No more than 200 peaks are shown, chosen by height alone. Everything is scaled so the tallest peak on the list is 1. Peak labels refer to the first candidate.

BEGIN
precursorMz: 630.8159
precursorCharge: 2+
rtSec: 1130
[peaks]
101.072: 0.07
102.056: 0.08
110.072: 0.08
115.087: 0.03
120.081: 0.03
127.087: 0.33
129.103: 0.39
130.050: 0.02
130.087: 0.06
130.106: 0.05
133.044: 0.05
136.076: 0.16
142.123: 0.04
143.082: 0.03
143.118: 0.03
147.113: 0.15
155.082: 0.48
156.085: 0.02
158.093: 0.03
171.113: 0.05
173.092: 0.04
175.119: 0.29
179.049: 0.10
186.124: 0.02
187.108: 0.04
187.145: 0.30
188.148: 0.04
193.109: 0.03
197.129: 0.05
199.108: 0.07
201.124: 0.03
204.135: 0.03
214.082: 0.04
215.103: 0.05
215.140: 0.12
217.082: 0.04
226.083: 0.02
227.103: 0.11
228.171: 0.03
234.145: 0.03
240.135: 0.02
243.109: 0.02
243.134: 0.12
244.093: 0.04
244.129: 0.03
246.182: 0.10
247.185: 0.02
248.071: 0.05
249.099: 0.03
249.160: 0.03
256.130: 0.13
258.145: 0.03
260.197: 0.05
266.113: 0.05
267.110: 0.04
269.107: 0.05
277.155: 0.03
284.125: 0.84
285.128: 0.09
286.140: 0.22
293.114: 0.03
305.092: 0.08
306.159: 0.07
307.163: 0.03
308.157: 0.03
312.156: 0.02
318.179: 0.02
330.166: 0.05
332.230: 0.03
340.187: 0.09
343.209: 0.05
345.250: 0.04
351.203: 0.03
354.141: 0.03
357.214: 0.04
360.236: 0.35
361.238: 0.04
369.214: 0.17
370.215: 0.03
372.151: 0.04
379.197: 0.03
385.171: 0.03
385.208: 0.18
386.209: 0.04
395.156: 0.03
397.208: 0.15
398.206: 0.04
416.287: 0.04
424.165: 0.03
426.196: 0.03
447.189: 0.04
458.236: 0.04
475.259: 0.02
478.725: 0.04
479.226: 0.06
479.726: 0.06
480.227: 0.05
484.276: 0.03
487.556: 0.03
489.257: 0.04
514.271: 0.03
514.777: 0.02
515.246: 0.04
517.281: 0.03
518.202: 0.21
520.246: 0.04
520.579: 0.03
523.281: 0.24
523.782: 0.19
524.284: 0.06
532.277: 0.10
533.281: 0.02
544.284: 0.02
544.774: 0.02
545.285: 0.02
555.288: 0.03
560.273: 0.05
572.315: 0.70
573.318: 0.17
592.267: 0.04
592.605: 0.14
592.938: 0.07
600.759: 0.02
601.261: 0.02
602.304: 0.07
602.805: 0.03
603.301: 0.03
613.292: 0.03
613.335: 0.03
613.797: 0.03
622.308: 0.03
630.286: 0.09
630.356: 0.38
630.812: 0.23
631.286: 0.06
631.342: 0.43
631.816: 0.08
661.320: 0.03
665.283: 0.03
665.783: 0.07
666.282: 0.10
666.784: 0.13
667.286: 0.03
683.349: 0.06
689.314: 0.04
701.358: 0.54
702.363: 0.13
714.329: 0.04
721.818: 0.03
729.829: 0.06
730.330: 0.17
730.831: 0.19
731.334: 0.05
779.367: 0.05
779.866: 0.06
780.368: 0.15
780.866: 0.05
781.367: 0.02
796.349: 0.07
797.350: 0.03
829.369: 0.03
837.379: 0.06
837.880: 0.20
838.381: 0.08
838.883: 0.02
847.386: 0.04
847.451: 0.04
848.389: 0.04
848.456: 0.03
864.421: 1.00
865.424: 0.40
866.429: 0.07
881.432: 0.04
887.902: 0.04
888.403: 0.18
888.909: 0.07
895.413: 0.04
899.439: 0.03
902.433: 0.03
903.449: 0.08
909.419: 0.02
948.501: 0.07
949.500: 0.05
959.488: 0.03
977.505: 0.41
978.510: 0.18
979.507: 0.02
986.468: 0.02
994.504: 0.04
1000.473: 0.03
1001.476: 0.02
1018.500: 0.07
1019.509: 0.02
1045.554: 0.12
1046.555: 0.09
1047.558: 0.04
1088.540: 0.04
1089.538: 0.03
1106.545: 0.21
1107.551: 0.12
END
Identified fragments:
175.119 → y1
360.236 → y3
475.259 → y4
572.315 → y5
701.358 → y6
864.421 → y7
977.505 → y8
489.257 → y8²⁺
1106.545 → y9
602.304 → y10²⁺
155.082 → b2
284.125 → b3
397.208 → b4
560.273 → b5
689.314 → b6
158.093 → y1-NH3
343.209 → y3-NH3
458.236 → y4-NH3
555.288 → y5-NH3
683.349 → y6-H2O
959.488 → y8-H2O
1088.540 → y9-H2O
544.774 → y9-H2O²⁺
266.113 → b3-H2O
379.197 → b4-H2O
127.087 → a2
256.130 → a3
369.214 → a4
532.277 → a5
661.320 → a6
630.812 → precursor²⁺
186.124 → internal GK
199.108 → internal PE-CO
215.140 → internal EL-CO
227.103 → internal PE
243.134 → internal EL
249.160 → internal LY-CO
277.155 → internal LY
293.114 → internal YE
340.187 → internal PEL
398.206 → internal PDGK
102.056 → imm(E)
136.076 → imm(Y)
156.085 → b2 iso1
285.128 → b3 iso1
361.238 → y3 iso1
370.215 → a4 iso1
533.281 → a5 iso1
573.318 → y5 iso1
602.805 → y10²⁺ iso1
702.363 → y6 iso1
865.424 → y7 iso1
866.429 → y7 iso2
978.510 → y8 iso1
979.507 → y8 iso2
1089.538 → y9-H2O iso1
1107.551 → y9 iso1
Rank 1: GPELYEPDGKR
Confidence: confident
Alternatives: none
Precursor mass error: +2.1 ppm | Share of listed intensity explained: 49% | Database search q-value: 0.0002

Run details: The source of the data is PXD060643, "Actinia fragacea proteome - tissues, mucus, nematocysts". The sample derives from Actinia fragacea. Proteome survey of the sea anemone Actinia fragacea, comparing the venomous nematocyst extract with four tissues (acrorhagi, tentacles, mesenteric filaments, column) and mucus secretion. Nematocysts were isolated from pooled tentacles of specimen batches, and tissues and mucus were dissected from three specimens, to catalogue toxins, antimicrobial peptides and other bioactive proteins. Conditions of this sample: extract: SDT buffer protein extract, trypsin digest. Enzyme: trypsin. Instrument: Q Exactive HF, HCD.